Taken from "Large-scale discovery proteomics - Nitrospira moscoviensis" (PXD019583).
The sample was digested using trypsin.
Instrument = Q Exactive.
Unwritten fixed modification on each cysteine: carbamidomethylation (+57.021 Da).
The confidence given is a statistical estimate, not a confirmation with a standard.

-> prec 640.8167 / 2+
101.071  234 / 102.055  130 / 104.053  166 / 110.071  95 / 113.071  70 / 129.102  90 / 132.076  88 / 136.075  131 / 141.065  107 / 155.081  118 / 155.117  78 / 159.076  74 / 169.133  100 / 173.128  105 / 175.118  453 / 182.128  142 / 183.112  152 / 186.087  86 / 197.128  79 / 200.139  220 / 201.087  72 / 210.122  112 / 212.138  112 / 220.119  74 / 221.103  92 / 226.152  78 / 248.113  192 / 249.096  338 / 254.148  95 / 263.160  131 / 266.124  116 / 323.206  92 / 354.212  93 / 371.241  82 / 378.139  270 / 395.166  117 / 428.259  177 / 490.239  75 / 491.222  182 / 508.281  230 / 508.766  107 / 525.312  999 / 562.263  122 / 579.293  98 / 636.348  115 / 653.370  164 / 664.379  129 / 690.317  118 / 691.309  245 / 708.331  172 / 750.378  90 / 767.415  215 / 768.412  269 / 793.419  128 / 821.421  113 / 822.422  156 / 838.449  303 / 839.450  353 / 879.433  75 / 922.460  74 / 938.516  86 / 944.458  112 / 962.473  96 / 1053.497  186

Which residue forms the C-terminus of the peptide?
Residue: arginine (R).

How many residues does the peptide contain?
Its length is 11 residues.

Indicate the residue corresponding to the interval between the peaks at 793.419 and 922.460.
Delta = 129.041; match: glutamate (E) (residue mass 129.043).

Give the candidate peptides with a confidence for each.
QVMEEAALAYR (prob. 0.99)

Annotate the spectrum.
y1 (175.12) | y6 (664.38) | y7 (793.42) | y8 (922.46) | y9 (1053.50) | b2-H2O (210.12) | a1 (101.07) | a2 (200.14) | imm(E) (102.06) | imm(M) (104.05) | imm(Y) (136.08)
Probably mixed in: QHELAELGTVANQPGPVR/3 at m/z 639.34, with b2 (266.12) | y3 (371.24) | b3 (395.17) | y4 (428.26) | y5 (525.31) | y6 (653.37) | b6 (708.33) | y7 (767.42) | y8 (838.45)